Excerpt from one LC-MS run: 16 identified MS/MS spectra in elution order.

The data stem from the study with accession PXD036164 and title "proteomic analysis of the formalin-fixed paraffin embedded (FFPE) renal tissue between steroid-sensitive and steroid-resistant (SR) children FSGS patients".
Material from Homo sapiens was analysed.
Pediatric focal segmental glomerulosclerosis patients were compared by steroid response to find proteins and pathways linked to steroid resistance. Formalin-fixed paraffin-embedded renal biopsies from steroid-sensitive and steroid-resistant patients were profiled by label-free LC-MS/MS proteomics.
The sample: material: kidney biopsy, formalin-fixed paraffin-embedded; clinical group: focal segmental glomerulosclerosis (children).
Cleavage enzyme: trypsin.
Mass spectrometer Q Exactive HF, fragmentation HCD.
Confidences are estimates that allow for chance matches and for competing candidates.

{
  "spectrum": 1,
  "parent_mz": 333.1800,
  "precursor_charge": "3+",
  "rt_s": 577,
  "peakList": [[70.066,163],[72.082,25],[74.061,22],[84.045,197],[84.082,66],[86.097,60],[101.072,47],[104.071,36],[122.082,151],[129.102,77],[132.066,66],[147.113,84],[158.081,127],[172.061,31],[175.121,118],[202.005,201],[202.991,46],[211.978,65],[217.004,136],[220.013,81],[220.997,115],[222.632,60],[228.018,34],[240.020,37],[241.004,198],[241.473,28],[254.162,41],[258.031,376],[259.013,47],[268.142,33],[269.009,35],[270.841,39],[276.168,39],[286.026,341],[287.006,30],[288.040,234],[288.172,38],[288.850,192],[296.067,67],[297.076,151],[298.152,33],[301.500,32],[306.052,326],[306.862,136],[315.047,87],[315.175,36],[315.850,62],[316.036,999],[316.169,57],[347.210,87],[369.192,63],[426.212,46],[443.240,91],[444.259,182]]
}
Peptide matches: {"RPDGQPATR": "90%"}
Marked peaks: 70.066 [imm(P)]; 74.061 [imm(T)]; 84.045 [imm(Q-NH3)]; 101.072 [imm(Q)]; 175.121 [y1]; 222.632 [y4²⁺]; 254.162 [b2]; 276.168 [y2]; 315.175 [y6²⁺]; 347.210 [y3]; 369.192 [b3]; 426.212 [b4]; 444.259 [y4]

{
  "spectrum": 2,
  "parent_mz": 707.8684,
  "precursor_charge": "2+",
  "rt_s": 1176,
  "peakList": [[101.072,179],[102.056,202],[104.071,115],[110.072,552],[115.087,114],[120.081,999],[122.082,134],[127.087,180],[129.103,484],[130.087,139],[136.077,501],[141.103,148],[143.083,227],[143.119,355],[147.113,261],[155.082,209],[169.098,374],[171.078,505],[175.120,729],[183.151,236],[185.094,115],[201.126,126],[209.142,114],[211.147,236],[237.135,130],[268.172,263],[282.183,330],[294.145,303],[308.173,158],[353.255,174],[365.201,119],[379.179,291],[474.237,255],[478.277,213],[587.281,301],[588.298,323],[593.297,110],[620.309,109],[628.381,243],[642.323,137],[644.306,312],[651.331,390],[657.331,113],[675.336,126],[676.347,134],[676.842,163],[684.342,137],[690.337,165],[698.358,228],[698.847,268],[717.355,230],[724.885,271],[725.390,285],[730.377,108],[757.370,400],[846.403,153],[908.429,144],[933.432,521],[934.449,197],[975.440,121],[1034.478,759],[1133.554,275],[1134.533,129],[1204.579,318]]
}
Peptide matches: {"LPAVTSEEGGVAER": "99%"}
Marked peaks: 102.056 [imm(E)]; 175.120 [y1]; 183.151 [a2]; 211.147 [b2]; 282.183 [b3]; 642.323 [y13-H2O²⁺]; 651.331 [y13²⁺]; 698.847 [p-H2O²⁺]; 717.355 [y7]; 846.403 [y8]; 933.432 [y9]; 1034.478 [y10]; 1133.554 [y11]; 1204.579 [y12]

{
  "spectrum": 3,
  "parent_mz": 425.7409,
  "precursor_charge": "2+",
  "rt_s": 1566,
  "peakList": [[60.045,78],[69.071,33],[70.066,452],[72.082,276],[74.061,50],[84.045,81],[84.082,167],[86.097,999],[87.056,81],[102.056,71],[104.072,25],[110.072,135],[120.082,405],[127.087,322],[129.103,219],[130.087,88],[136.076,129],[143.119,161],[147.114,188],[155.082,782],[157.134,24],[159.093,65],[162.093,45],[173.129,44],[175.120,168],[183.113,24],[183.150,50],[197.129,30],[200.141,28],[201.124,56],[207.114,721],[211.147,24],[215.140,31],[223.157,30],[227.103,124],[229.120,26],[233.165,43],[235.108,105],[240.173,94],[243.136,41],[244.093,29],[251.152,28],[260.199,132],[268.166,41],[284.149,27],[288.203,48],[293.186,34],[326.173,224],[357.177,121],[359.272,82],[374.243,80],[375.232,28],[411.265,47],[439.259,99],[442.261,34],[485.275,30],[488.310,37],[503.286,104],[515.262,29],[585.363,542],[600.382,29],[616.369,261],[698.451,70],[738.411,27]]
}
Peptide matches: {"SFLENLK": "98%"}
Marked peaks: 60.045 [a1]; 84.045 [imm(E-H2O)]; 84.082 [imm(K-NH3)]; 86.097 [imm(L/I)]; 87.056 [imm(N)]; 102.056 [imm(E)]; 120.082 [imm(F)]; 129.103 [y1-H2O]; 130.087 [y1-NH3]; 147.114 [y1]; 207.114 [a2]; 235.108 [b2]; 260.199 [y2]; 357.177 [int(LEN)]; 374.243 [y3]; 485.275 [y4-H2O]; 503.286 [y4]; 616.369 [y5]

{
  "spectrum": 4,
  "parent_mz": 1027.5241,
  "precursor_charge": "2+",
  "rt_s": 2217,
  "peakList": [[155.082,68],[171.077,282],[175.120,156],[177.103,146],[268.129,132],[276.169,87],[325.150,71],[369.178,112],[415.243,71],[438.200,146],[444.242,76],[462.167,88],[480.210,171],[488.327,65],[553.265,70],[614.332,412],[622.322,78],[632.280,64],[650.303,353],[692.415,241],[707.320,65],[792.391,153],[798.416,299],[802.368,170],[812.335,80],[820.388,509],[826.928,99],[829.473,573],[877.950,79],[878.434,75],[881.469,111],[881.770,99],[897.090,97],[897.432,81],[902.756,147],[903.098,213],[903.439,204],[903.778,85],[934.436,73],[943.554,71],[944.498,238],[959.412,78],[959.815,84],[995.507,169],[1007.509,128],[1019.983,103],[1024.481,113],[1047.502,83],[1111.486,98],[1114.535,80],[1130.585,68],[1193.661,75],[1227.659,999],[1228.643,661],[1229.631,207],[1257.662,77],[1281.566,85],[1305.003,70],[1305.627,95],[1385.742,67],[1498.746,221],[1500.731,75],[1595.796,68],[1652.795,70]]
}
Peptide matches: {"LADGPDEVHLSAIATM(ox)ELR": "90%"}
Marked peaks: 175.120 [y1]; 792.391 [y14-NH3²⁺]; 877.950 [y16²⁺]; 934.436 [b9]; 1007.509 [y9]; 1047.502 [b10]; 1193.661 [y11-CH4SO]; 1257.662 [y11]

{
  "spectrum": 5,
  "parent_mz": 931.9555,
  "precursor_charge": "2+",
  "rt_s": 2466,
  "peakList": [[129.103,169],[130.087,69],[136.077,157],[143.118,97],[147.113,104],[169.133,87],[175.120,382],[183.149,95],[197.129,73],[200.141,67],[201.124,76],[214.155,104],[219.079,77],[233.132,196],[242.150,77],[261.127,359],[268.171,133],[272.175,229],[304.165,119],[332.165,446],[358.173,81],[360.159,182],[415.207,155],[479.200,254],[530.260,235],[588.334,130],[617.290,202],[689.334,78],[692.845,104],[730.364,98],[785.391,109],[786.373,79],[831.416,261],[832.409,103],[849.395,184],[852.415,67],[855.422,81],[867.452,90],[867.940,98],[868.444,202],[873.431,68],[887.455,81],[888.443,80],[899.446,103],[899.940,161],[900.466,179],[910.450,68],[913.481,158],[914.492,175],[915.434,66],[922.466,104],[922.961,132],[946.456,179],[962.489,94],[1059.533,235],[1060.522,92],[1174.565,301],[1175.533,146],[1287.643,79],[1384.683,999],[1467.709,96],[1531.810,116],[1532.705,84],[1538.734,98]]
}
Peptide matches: {"M(ox)LAM(ox)PIDLDTLSPEER": "99%"}
Marked peaks: 175.120 [y1]; 197.129 [b2-CH4SO]; 201.124 [int(LS)]; 219.079 [int(AM(ox))]; 233.132 [a2]; 261.127 [b2]; 304.165 [y2]; 332.165 [b3]; 479.200 [b4]; 530.260 [y4]; 617.290 [y5]; 689.334 [b6]; 692.845 [y12²⁺]; 730.364 [y6]; 831.416 [y7]; 899.446 [b8-H2O]; 922.961 [p-H2O²⁺]; 946.456 [y8]; 1059.533 [y9]; 1174.565 [y10]; 1287.643 [y11]; 1384.683 [y12]

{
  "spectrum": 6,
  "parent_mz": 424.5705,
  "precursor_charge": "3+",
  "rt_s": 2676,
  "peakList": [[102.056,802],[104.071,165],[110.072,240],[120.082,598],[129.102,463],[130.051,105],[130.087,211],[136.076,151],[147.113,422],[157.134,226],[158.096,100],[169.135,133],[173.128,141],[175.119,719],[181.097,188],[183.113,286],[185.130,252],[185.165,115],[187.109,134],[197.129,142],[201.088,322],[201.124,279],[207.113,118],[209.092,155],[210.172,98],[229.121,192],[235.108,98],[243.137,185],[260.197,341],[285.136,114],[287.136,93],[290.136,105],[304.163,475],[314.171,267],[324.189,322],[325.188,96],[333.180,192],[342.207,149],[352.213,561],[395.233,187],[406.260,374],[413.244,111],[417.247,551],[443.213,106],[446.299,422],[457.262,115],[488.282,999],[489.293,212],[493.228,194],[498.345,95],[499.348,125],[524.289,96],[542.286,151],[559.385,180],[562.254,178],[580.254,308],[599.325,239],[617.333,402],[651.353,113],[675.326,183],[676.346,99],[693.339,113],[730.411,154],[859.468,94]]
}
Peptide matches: {"EVLAELEALER": "99%"}
Marked peaks: 102.056 [a1]; 158.096 [y1-NH3]; 175.119 [y1]; 201.124 [a2]; 229.121 [b2]; 287.136 [y2-NH3]; 304.163 [y2]; 314.171 [int(LAE)]; 324.189 [b3-H2O]; 342.207 [b3]; 395.233 [b4-H2O]; 413.244 [b4]; 417.247 [y3]; 443.213 [int(AELE)]; 488.282 [y4]; 542.286 [b5]; 599.325 [y5-H2O]; 617.333 [y5]; 730.411 [y6]; 859.468 [y7]

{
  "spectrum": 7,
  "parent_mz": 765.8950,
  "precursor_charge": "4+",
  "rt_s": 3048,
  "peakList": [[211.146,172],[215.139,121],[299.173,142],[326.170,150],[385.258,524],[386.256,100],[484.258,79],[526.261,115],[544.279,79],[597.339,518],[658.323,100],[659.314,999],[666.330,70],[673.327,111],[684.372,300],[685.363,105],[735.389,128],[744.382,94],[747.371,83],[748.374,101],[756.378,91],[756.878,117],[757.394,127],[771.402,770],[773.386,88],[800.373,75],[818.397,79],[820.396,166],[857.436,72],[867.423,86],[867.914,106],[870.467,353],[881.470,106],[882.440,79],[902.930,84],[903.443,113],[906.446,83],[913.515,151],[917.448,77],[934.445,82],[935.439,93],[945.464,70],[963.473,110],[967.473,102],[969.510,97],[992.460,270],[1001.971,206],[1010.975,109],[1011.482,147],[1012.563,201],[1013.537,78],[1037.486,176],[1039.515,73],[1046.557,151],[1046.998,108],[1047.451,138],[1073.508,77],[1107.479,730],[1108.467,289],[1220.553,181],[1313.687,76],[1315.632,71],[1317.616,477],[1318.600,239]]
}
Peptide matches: {"IGPFEVENALNEHPSVAESAVVSSPDPIR": "90%"}
Marked peaks: 299.173 [y5²⁺]; 326.170 [int(DPI)]; 385.258 [y3]; 526.261 [b5-H2O]; 544.279 [b5]; 597.339 [y5]; 684.372 [y6]; 757.394 [y15²⁺]; 771.402 [y7]; 867.423 [b16²⁺]; 870.467 [y8]; 967.473 [b18²⁺]; 1001.971 [b19-H2O²⁺]; 1010.975 [b19²⁺]; 1011.482 [b19²⁺ M+1]; 1037.486 [b20-H2O²⁺]

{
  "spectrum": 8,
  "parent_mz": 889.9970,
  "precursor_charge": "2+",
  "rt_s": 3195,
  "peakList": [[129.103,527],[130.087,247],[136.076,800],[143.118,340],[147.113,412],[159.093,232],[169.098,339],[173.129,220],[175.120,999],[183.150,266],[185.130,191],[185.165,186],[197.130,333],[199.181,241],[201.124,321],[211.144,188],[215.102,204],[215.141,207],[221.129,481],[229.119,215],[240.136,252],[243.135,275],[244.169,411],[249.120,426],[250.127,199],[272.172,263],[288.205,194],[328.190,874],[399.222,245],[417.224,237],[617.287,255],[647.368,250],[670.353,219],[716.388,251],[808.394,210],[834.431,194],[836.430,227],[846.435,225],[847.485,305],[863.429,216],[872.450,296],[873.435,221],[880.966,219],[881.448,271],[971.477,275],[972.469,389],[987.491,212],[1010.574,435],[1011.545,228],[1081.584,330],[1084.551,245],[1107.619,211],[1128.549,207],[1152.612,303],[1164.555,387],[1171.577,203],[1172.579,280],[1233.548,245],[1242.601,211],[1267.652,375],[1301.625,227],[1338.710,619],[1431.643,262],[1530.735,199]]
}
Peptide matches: {"VDIIADAAYSIFQKPK": "99%"}
Marked peaks: 129.103 [y1-H2O]; 130.087 [y1-NH3]; 136.076 [imm(Y)]; 147.113 [y1]; 215.102 [b2]; 244.169 [y2]; 328.190 [b3]; 880.966 [p-H2O²⁺]; 1010.574 [y8]; 1081.584 [y9]; 1267.652 [y11]; 1338.710 [y12]

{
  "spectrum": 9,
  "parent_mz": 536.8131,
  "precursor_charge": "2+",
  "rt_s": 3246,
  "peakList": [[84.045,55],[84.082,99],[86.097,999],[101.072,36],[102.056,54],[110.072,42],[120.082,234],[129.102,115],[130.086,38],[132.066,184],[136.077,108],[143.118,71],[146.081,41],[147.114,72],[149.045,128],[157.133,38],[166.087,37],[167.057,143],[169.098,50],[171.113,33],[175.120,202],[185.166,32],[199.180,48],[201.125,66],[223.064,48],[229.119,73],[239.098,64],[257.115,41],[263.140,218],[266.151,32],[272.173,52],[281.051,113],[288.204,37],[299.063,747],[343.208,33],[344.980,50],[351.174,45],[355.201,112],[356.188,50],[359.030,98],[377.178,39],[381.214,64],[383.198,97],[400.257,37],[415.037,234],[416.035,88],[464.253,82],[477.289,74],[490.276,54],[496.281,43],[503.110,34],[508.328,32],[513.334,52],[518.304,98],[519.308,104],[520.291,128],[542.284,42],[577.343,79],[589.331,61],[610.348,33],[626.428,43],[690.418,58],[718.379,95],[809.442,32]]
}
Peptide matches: {"(pyro)-QTGLLLLGM(ox)K": "99%"}
Marked peaks: 84.045 [a1]; 84.082 [imm(K-NH3)]; 86.097 [imm(L/I)]; 101.072 [imm(Q)]; 129.102 [y1-H2O]; 130.086 [y1-NH3]; 147.114 [y1]; 351.174 [y3]; 355.201 [a4]; 383.198 [b4]; 400.257 [y4-CH4SO]; 464.253 [y4]; 496.281 [b5]; 577.343 [y5]; 626.428 [y6-CH4SO]; 690.418 [y6]

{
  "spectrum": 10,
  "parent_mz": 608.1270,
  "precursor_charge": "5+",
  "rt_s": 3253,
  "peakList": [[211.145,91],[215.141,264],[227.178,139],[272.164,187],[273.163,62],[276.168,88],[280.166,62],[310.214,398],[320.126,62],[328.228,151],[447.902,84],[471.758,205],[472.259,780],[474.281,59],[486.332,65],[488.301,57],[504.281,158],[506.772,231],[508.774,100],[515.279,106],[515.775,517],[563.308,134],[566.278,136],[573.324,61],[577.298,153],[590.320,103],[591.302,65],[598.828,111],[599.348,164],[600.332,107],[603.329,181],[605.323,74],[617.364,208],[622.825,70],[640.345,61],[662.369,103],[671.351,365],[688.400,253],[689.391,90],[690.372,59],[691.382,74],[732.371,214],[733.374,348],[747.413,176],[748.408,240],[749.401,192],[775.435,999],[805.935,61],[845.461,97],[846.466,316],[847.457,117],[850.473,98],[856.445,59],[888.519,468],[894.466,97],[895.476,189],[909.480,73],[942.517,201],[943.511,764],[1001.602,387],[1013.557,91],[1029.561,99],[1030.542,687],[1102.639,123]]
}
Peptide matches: {"LPVQTSPEGLDAAFIGVPLDTGTSNRPGAR": "90%"}
Marked peaks: 211.145 [b2]; 310.214 [b3]; 447.902 [y13³⁺]; 508.774 [y10²⁺]; 566.278 [y11²⁺]; 622.825 [y12²⁺]; 671.351 [y13²⁺]; 749.401 [y15²⁺]; 805.935 [y16²⁺]; 909.480 [b9]
Likely interfering peptide: ITLLSALVETR (2+), giving 215.141 [b2]; 276.168 [y2]; 328.228 [b3]; 504.281 [y4]; 617.364 [y5]; 688.400 [y6]; 775.435 [y7]; 888.519 [y8]; 1001.602 [y9]

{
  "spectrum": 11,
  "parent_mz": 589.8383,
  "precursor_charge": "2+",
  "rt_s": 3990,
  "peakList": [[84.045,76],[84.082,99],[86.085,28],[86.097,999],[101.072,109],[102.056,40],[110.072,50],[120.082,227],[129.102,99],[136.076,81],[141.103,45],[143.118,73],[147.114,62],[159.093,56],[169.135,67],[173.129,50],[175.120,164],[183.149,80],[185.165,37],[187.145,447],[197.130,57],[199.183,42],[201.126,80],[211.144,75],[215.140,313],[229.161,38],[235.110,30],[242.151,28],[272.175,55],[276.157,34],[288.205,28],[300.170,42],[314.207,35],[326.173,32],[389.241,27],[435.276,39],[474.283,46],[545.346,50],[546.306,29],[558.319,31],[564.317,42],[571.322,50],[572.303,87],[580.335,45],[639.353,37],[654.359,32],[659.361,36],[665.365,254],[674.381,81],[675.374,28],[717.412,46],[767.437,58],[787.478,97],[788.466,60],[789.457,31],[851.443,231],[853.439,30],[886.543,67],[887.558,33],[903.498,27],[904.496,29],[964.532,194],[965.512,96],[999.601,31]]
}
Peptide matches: {"TLLWTELFR": "99%"}
Marked peaks: 84.045 [imm(E-H2O)]; 86.097 [imm(L/I)]; 102.056 [imm(E)]; 120.082 [imm(F)]; 159.093 [imm(W)]; 175.120 [y1]; 187.145 [a2]; 197.130 [b2-H2O]; 215.140 [b2]; 272.175 [int(LW-CO)]; 300.170 [int(LW)]; 435.276 [y3]; 546.306 [y4-H2O]; 564.317 [y4]; 665.365 [y5]; 851.443 [y6]; 964.532 [y7]

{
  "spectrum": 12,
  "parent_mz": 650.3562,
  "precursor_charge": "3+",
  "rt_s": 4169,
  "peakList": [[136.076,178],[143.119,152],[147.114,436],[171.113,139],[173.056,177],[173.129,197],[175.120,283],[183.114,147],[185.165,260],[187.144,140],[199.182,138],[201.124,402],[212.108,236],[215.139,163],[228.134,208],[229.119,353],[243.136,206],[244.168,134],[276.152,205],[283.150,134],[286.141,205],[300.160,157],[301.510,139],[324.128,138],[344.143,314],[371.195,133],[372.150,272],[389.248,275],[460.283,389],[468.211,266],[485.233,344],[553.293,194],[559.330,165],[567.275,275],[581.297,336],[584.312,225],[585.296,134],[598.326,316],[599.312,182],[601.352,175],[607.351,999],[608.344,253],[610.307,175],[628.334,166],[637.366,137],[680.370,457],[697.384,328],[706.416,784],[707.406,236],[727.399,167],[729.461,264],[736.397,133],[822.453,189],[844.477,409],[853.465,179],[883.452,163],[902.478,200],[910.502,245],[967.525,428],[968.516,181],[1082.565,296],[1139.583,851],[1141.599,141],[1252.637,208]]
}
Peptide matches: {"LNAGEIVIGDGGFVFALEK": "99%"}
Marked peaks: 143.119 [int(IG-CO)]; 147.114 [y1]; 171.113 [int(IG)]; 173.056 [int(GD)]; 215.139 [int(EI-CO)]; 228.134 [b2]; 243.136 [int(EI)]; 276.152 [y2]; 286.141 [int(IGD)]; 371.195 [int(AGEI)]; 372.150 [int(NAGE)]; 460.283 [y4]; 468.211 [b5-NH3]; 485.233 [b5]; 581.297 [b6-NH3]; 598.326 [b6]; 607.351 [y5]; 680.370 [b7-NH3]; 697.384 [b7]; 706.416 [y6]; 910.502 [y8]; 967.525 [y9]; 1082.565 [y10]; 1139.583 [y11]; 1252.637 [y12]

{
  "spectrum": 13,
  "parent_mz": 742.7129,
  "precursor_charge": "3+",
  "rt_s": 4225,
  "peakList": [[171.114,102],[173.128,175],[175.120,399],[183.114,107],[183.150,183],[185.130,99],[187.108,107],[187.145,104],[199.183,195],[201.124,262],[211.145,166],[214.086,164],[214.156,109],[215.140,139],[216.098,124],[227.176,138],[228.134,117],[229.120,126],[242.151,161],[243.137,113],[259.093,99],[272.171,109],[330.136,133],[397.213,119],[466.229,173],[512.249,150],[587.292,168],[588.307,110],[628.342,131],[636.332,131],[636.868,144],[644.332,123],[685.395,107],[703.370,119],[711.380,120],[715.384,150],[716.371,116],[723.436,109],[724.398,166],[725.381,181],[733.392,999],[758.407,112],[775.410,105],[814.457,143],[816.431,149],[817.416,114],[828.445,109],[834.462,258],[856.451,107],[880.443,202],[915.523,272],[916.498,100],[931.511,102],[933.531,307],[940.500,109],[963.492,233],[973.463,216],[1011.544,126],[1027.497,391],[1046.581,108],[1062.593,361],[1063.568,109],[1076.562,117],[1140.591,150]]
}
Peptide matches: {"EEALSTGGLDLIFM(ox)PGLGFDK": "90%"}
Marked peaks: 216.098 [int(TGG)]; 228.134 [int(GGL)]; 259.093 [b2]; 330.136 [b3]; 466.229 [y4]; 636.332 [y6]; 715.384 [y7-H2O]; 716.371 [y7-NH3]; 733.392 [y7]; 816.431 [y8-CH4SO]; 880.443 [y8]; 940.500 [y18-NH3²⁺]; 973.463 [b10]; 1027.497 [y9]; 1140.591 [y10]

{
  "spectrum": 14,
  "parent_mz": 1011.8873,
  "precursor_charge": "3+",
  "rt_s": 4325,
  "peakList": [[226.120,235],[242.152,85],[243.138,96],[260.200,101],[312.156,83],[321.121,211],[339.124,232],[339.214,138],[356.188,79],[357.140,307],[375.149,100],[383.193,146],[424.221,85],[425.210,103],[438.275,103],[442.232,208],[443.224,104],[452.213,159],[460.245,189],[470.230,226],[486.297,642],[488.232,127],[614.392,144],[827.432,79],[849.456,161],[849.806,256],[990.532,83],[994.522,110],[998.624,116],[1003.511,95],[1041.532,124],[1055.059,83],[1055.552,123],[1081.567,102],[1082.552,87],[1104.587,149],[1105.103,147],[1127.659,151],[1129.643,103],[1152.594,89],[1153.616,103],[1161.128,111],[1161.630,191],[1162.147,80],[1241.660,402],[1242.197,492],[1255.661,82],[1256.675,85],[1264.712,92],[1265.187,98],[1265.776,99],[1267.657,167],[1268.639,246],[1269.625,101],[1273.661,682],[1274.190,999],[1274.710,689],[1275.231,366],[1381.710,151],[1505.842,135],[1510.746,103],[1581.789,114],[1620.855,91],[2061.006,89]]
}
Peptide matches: {"EASSLPQLVEM(ox)IVDHQIETGLLKPELK": "90%"}
Marked peaks: 260.200 [y2]; 357.140 [b4-H2O]; 375.149 [b4]; 470.230 [b5-H2O]; 486.297 [y4]; 488.232 [b5]; 614.392 [y5]; 990.532 [y17²⁺]; 998.624 [y9]; 1055.059 [y18²⁺]; 1055.552 [y18²⁺ M+1]; 1104.587 [y19²⁺]; 1127.659 [y10]; 1161.128 [y20²⁺]; 1161.630 [y20²⁺ M+1]; 1264.712 [y22-H2O²⁺]; 1265.187 [y22-NH3²⁺]; 1505.842 [y13]; 1510.746 [b14-H2O]; 1620.855 [y14]

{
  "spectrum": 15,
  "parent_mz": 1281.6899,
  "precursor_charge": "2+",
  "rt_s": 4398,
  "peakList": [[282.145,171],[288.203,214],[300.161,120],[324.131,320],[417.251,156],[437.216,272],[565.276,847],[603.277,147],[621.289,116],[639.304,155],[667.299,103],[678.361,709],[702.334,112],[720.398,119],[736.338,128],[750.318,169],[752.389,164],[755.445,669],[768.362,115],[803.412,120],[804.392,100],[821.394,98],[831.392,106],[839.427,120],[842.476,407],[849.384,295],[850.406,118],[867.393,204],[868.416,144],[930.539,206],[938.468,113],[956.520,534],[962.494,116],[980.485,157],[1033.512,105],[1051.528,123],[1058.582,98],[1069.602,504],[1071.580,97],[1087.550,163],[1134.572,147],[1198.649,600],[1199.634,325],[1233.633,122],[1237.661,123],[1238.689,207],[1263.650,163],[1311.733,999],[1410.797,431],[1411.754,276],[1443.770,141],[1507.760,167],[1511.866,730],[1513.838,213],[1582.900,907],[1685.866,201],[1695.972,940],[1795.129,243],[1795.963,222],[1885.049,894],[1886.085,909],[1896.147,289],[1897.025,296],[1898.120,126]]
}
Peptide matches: {"LDSM(ox)GFTVLATVLELNSPGAIELR": "99%"}
Marked peaks: 288.203 [y2]; 417.251 [y3]; 603.277 [b6-CH4SO]; 750.318 [b7-H2O]; 755.445 [y7]; 842.476 [y8]; 849.384 [b8-H2O]; 867.393 [b8]; 956.520 [y9]; 980.485 [b9]; 1033.512 [b10-H2O]; 1051.528 [b10]; 1069.602 [y10]; 1134.572 [b11-H2O]; 1198.649 [y11]; 1233.633 [b12-H2O]; 1311.733 [y12]; 1410.797 [y13]; 1511.866 [y14]; 1582.900 [y15]; 1695.972 [y16]

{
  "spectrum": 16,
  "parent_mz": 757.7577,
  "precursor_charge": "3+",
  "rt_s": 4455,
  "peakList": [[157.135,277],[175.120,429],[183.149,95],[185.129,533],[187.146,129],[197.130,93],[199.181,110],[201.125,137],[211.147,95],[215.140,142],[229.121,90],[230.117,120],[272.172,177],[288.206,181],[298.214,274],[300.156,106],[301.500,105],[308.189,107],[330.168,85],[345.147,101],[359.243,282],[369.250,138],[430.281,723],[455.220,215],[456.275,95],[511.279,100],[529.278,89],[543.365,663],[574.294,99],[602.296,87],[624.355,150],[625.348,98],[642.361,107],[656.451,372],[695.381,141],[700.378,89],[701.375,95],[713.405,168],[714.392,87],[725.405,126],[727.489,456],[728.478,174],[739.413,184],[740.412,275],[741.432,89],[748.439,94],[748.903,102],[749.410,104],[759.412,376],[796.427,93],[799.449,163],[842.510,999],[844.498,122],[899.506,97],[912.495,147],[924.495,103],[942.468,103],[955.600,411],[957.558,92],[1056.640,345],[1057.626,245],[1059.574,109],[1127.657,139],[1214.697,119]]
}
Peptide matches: {"ALLASWATQDSATLDALLAALR": "99%"}
Marked peaks: 157.135 [a2]; 175.120 [y1]; 185.129 [b2]; 187.146 [int(TL-CO)]; 197.130 [int(TL-H2O)]; 201.125 [int(LD-CO)]; 215.140 [int(TL)]; 229.121 [int(LD)]; 230.117 [int(TQ)]; 288.206 [y2]; 298.214 [b3]; 300.156 [int(LDA)]; 330.168 [int(TLD)]; 359.243 [y3]; 369.250 [b4]; 430.281 [y4]; 456.275 [b5]; 543.365 [y5]; 624.355 [b6-H2O]; 642.361 [b6]; 656.451 [y6]; 695.381 [b7-H2O]; 713.405 [b7]; 727.489 [y7]; 796.427 [b8-H2O]; 842.510 [y8]; 924.495 [b9-H2O]; 955.600 [y9]; 1056.640 [y10]; 1214.697 [y12]